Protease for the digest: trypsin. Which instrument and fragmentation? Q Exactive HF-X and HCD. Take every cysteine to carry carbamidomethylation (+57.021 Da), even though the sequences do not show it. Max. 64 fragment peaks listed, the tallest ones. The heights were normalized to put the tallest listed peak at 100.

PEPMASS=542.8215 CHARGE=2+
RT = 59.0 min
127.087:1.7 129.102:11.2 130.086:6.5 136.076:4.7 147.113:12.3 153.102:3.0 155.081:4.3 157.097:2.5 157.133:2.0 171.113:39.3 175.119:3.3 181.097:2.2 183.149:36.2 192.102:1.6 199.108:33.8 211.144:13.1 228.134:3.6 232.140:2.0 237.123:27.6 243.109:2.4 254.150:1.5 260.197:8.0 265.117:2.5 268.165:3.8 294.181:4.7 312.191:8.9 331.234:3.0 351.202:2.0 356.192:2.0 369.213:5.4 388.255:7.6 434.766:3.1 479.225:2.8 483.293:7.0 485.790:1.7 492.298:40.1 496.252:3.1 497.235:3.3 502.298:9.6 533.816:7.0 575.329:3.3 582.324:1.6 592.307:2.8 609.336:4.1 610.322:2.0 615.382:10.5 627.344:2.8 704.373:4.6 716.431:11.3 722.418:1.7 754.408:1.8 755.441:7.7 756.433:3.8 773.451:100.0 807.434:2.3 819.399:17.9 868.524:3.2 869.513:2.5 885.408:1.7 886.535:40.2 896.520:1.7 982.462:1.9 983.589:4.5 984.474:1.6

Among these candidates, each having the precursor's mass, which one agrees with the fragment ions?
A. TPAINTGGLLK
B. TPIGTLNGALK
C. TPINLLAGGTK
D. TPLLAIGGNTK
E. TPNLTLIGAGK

Option B: TPIGTLNGALK.

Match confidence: secure
Labelled peaks:
147.113	y1
260.197	y2
331.234	y3
388.255	y4
502.298	y5
615.382	y6
716.431	y7
773.451	y8
886.535	y9
983.589	y10
492.298	y10++
199.108	b2
312.191	b3
369.213	b4
754.408	b8
129.102	y1-H2O
130.086	y1-NH3
755.441	y8-H2O
868.524	y9-H2O
869.513	y9-NH3
434.766	y9-H2O++
483.293	y10-H2O++
181.097	b2-H2O
294.181	b3-H2O
351.202	b4-H2O
807.434	b9-H2O
171.113	a2
533.816	prec-H2O++
183.149	PI-CO internal
211.144	PI internal
228.134	LN internal
243.109	NGA internal
268.165	PIG internal
356.192	LNGA internal
Likely also present: TYDETWIR/2 at m/z 542.26, with y1 175.119, b2 265.117, y4 575.329, y5 704.373, y6 819.399, y7 982.462